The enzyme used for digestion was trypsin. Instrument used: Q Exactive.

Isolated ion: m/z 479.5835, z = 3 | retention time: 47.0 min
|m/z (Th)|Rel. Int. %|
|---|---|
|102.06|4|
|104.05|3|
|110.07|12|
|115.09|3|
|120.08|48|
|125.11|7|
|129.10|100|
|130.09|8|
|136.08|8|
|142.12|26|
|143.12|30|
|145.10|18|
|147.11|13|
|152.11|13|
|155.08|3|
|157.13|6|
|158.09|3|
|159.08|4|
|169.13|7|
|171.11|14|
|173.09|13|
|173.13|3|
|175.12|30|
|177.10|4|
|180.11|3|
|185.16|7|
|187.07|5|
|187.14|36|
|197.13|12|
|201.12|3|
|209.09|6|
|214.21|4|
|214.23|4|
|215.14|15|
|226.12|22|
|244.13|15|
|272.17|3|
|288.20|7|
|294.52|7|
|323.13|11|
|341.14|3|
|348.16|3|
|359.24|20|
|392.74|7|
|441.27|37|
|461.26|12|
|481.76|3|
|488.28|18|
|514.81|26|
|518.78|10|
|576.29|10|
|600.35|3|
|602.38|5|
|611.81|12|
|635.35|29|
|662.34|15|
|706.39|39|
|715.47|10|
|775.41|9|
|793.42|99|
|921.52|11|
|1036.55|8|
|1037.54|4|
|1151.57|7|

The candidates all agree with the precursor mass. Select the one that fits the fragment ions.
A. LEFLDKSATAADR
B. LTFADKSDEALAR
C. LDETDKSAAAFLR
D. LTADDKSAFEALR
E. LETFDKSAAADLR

Answer: D

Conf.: 99%
Ion assignments:
- 793.42: y7
- 120.08: F immonium
- 706.39: y6
- 187.14: a2
- 175.12: y1
- 635.35: y5
- 359.24: y3
- 488.28: y4
- 145.10: int. TA-CO
- 244.13: int. DK
- 662.34: y12^2
- 215.14: b2
- 173.09: int. TA
- 611.81: y11^2
- 197.13: b2-H2O
- 461.26: y8^2
- 921.52: y8
- 576.29: y10^2
- 518.78: y9^2
- 775.41: y7-H2O
- 1036.55: y9
- 1151.57: y10
- 288.20: y2
- 187.07: int. AD
- 102.06: E immonium
- 159.08: int. SA
- 158.09: y1-NH3
- 155.08: int. TA-H2O
- 348.16: int. AFE